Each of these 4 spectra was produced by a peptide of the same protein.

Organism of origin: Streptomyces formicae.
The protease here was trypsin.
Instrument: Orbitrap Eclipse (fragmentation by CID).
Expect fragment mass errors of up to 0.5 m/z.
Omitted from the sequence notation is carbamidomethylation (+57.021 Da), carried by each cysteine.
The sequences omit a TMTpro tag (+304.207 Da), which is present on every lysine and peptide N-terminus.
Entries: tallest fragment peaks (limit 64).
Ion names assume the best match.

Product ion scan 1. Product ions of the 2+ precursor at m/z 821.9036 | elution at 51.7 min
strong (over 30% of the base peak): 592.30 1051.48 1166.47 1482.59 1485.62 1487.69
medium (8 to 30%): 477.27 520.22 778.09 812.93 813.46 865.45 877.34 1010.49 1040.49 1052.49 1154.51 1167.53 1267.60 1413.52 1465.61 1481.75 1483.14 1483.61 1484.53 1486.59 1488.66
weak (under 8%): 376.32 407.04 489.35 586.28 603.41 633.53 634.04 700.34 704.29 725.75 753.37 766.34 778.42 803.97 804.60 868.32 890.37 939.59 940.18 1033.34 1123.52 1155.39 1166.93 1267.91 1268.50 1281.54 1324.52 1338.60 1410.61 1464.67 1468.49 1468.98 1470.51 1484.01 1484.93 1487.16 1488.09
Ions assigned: 376.32 [y4]; 477.27 [b2]; 489.35 [y5]; 586.28 [y6-NH3]; 592.30 [b3]; 603.41 [y6]; 766.34 [y7]; 778.42 [b5]; 812.93 [prec-H2O++]; 865.45 [y8]; 877.34 [b6]; 1040.49 [b7]; 1051.48 [y10]; 1052.49 [y10 isotope]; 1154.51 [b8]; 1155.39 [b8 isotope]; 1166.47 [y11]; 1267.60 [b9]; 1281.54 [y12]; 1324.52 [b10]
Proposed sequence: GDDGEVYNLGSGR
Assignment confidence: 0.99

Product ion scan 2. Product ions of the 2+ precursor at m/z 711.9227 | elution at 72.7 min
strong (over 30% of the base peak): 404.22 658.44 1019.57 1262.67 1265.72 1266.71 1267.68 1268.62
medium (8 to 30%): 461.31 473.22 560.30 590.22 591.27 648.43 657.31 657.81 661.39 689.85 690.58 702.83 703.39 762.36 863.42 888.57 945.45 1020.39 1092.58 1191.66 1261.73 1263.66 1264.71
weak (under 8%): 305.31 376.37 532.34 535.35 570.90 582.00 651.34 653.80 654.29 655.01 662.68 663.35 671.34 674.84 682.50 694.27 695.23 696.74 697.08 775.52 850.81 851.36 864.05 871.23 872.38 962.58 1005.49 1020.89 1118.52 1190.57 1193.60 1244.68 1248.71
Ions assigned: 376.37 [a1]; 404.22 [b1]; 461.31 [b2]; 532.34 [a3]; 535.35 [y5]; 560.30 [b3]; 648.43 [y6]; 661.39 [b4]; 702.83 [prec-H2O++]; 762.36 [y8]; 775.52 [b6]; 863.42 [y9]; 888.57 [b7]; 945.45 [b8 or y10-NH3]; 962.58 [y10]; 1019.57 [y11]; 1020.39 [y11 isotope]; 1092.58 [b9]; 1191.66 [b10]; 1248.71 [b11]
Proposed sequence: VGVTGGLGFVGR
Assignment confidence: 0.99

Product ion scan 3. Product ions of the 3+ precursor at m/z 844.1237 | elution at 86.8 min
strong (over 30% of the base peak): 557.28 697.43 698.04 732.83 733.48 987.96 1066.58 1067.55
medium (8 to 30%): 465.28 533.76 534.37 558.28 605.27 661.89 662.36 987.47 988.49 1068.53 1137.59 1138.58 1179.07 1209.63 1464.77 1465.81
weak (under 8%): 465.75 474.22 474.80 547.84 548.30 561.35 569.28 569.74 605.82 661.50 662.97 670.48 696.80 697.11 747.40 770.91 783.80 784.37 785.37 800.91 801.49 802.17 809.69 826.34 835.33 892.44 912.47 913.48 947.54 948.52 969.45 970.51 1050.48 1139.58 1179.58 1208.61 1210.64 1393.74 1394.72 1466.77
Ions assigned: 533.76 [y11++]; 557.28 [y5]; 558.28 [y5 isotope]; 561.35 [b3]; 569.28 [y12++]; 605.27 [y13++ or b9++]; 661.50 [y14++]; 670.48 [y6]; 697.43 [b11++]; 732.83 [b12++]; 747.40 [b5]; 784.37 [y7]; 785.37 [y7 isotope]; 800.91 [b14-H2O++]; 892.44 [y18++]; 912.47 [y9]; 913.48 [y9 isotope]; 947.54 [b7]; 948.52 [b7 isotope]; 969.45 [y10]; 987.96 [b18++]; 1066.58 [y11]; 1137.59 [y12]; 1179.07 [b22++]; 1208.61 [y13]; 1209.63 [b9]; 1210.64 [b9 isotope]; 1393.74 [b11]; 1394.72 [b11 isotope]; 1464.77 [b12]; 1465.81 [b12 isotope]
Proposed sequence: QGASVTVFDLAAPGGANLPEGVR
Assignment confidence: 0.99

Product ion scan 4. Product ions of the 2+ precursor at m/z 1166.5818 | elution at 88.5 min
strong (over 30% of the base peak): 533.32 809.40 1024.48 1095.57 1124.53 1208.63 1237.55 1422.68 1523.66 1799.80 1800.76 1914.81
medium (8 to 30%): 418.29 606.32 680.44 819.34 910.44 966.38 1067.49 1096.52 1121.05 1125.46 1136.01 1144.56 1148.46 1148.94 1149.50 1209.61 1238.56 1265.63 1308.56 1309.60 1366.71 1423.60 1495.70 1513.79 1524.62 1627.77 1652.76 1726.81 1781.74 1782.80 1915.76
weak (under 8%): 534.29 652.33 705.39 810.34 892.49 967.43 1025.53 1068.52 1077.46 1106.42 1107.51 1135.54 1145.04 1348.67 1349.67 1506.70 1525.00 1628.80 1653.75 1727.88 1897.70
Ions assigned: 418.29 [b1]; 533.32 [b2]; 606.32 [y5]; 652.33 [a3]; 680.44 [b3]; 705.39 [y6]; 809.40 [b4]; 810.34 [b4 isotope]; 819.34 [y7]; 892.49 [b5-H2O]; 910.44 [b5]; 966.38 [y8]; 967.43 [y8 isotope]; 1024.48 [b6]; 1025.53 [b6 isotope]; 1067.49 [y9]; 1068.52 [y9 isotope]; 1077.46 [b7-H2O]; 1095.57 [b7]; 1096.52 [b7 isotope]; 1106.42 [y10-H2O]; 1124.53 [y10]; 1125.46 [y10 isotope]; 1208.63 [b8]; 1209.61 [b8 isotope]; 1237.55 [y11]; 1238.56 [y11 isotope]; 1265.63 [b9]; 1308.56 [y12]; 1309.60 [y12 isotope]; 1348.67 [b10-H2O]; 1366.71 [b10]; 1422.68 [y13]; 1423.60 [y13 isotope]; 1495.70 [b11-H2O]; 1506.70 [y14-NH3]; 1513.79 [b11]; 1523.66 [y14]; 1524.62 [y14 isotope]; 1627.77 [b12]; 1628.80 [b12 isotope]; 1652.76 [y15]; 1653.75 [y15 isotope]; 1726.81 [b13]; 1727.88 [b13 isotope]; 1781.74 [y16-H2O]; 1782.80 [y16-NH3]; 1799.80 [y16]; 1800.76 [y16 isotope]; 1897.70 [y17-NH3]; 1914.81 [y17]; 1915.76 [y17 isotope]
Proposed sequence: LDFETNALGTFNVCEAAR
Assignment confidence: 0.99

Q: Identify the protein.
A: UDP-glucose 4-epimerase (KY5_0698, A0A291Q2K6).

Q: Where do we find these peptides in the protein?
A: VGVTGGLGFVGR (22-33), QGASVTVFDLAAPGGANLPEGVR (42-64), LDFETNALGTFNVCEAAR (104-121), GDDGEVYNLGSGR (244-256).

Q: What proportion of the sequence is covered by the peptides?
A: Coverage = 66/340 residues = 19%.